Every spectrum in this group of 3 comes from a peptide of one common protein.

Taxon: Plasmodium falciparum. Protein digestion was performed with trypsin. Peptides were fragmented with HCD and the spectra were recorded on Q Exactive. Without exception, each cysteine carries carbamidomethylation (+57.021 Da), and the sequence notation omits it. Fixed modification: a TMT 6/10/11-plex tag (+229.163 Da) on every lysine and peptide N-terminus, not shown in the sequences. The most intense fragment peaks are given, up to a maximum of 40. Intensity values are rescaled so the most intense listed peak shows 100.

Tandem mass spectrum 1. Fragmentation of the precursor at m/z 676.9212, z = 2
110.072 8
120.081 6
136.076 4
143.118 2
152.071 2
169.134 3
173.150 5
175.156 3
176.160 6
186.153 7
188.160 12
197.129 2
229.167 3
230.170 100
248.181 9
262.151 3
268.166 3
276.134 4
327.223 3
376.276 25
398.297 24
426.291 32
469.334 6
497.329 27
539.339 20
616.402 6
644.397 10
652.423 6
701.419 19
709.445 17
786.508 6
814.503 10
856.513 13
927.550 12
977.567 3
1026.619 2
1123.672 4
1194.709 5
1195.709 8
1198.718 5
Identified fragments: 376.276 = y1 +K; 539.339 = y2 +Y; 652.423 = y3 +L; 709.445 = y4 +G; 856.513 = y5 +F; 927.550 = y6 +A; 1026.619 = y7 +V; 327.223 = b1 +P; 426.291 = b2 +V; 497.329 = b3 +A; 644.397 = b4 +F; 701.419 = b5 +G; 814.503 = b6 +L; 977.567 = b7 +Y; 398.297 = a2; 469.334 = a3; 616.402 = a4; 786.508 = a6; 276.134 = int AFG; 120.081 = immonium F; 136.076 = immonium Y; 230.170 = intact tag
Possible sequences:
* PVAFGLYK 0.99

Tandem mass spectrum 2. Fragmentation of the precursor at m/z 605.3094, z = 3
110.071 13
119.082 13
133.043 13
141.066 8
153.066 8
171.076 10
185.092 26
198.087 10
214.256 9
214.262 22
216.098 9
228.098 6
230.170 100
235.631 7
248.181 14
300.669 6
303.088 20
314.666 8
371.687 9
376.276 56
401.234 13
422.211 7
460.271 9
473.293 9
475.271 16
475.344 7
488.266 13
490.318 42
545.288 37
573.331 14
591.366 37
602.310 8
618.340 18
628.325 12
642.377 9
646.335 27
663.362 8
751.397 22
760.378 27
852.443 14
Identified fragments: 376.276 = y1 +K; 490.318 = y2 +N; 591.366 = y3 +T; 751.397 = y4 +C; 852.443 = y5 +T; 401.234 = b2 +GN; 488.266 = b3 +S; 545.288 = b4 +G; 646.335 = b5 +T; 760.378 = b6 +N; 473.293 = y2-17; 628.325 = b5-18; 460.271 = a3; 618.340 = a5; 198.087 = int TN-18; 216.098 = int TN; 133.043 = immonium C(cam); 230.170 = intact tag
Possible sequences:
* GNSGTNTTTCTNK 0.99

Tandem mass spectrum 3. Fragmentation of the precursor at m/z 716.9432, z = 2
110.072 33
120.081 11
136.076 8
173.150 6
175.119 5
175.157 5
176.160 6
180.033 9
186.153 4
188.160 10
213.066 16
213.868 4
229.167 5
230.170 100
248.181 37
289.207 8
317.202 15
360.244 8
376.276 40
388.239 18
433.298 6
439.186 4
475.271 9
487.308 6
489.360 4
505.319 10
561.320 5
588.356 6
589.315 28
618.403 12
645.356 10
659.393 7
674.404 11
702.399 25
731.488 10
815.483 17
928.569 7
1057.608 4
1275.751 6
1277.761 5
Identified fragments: 376.276 = y1 +K; 505.319 = y2 +E; 618.403 = y3 +L; 731.488 = y4 +L; 317.202 = b1 +S; 388.239 = b2 +A; 475.271 = b3 +S; 589.315 = b4 +N; 702.399 = b5 +L; 815.483 = b6 +L; 928.569 = b7 +L; 1057.608 = b8 +E; 487.308 = y2-18; 289.207 = a1; 360.244 = a2; 561.320 = a4; 674.404 = a5; 230.170 = intact tag
Possible sequences:
* SASNLLLEK 0.99

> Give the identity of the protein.
Translation elongation factor 1 beta (EF-1b, Q9NI00).

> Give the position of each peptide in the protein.
GNSGTNTTTCTNK (84-96), SASNLLLEK (125-133), PVAFGLYK (195-202).

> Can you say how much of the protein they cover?
30 of 276 residues covered (11%).